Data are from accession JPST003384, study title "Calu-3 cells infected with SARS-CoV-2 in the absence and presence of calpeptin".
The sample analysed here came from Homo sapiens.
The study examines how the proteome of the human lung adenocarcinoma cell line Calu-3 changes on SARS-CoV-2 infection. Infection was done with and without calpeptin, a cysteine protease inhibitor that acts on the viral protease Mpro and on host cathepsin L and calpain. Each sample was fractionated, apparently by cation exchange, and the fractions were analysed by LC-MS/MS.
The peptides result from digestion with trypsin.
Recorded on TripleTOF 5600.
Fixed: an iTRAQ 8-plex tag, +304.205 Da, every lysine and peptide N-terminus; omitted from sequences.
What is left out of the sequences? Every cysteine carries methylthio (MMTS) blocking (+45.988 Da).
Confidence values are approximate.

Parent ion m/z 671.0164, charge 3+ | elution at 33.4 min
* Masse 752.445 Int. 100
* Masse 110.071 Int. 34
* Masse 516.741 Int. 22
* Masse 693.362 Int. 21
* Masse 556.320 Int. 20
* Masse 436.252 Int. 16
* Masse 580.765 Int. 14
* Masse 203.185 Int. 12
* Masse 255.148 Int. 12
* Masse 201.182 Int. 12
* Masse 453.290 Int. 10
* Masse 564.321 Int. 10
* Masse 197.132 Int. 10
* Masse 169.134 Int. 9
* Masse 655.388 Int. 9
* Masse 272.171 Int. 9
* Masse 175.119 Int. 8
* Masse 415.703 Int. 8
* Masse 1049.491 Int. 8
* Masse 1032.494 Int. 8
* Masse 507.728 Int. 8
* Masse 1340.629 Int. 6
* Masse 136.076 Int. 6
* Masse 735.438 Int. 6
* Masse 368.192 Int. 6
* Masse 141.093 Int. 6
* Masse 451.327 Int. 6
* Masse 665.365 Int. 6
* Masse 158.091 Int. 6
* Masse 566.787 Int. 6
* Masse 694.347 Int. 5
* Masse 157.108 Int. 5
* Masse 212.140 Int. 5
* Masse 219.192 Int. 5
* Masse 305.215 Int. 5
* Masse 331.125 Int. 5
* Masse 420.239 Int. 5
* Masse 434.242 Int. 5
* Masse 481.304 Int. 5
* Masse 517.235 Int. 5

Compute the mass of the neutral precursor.
2010.027 Da, from (m/z − 1.00728) × 3.

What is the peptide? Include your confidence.
1. MQEHSDQVPVGNIPR (prob. 0.99)

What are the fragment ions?
110.07,immonium H
157.11,y1-H2O
158.09,y1-NH3
175.12,y1
255.15,y2-NH3
272.17,y2
305.22,whole tag
331.13,int SDQ
368.19,int PVGN
415.70,b4^2
436.25,b1
507.73,b6-H2O^2
516.74,b6^2
556.32,y5
564.32,b2
580.77,b7^2
655.39,y6
665.37,a3
693.36,b3
752.45,y7

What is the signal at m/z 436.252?
The ion at m/z 436.252 is b1, corresponding to the first residue (M), charge 1+.

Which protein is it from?
DNA replication licensing factor MCM7 (MCM7, P33993), residues 237 to 251.